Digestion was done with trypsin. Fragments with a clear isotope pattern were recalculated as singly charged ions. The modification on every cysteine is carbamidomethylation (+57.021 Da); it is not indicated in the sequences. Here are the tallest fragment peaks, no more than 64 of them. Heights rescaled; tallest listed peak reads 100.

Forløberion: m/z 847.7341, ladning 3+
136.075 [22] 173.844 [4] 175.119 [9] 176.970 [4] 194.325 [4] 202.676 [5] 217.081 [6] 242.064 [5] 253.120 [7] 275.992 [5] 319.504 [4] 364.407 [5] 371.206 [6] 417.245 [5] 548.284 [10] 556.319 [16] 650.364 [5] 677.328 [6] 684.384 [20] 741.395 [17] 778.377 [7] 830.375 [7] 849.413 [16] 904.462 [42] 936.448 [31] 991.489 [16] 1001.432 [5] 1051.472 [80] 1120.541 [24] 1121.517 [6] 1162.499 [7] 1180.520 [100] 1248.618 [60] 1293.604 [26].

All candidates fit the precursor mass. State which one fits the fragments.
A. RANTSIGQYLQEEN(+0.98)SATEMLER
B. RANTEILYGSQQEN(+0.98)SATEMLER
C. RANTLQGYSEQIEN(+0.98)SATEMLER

Option C: RANTLQGYSEQIEN(+0.98)SATEMLER.

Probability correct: 99%
Peak assignments: {"136.08": "imm. Y", "175.12": "y1", "217.08": "internal SE", "371.21": "b7²⁺", "417.25": "y3", "548.28": "y4", "556.32": "b5", "677.33": "y5", "684.38": "b6", "741.40": "b7", "778.38": "y6", "849.41": "y7", "904.46": "b8", "936.45": "y8", "991.49": "b9", "1051.47": "y9", "1120.54": "b10", "1162.50": "y10-H2O", "1180.52": "y10", "1248.62": "b11", "1293.60": "y11"}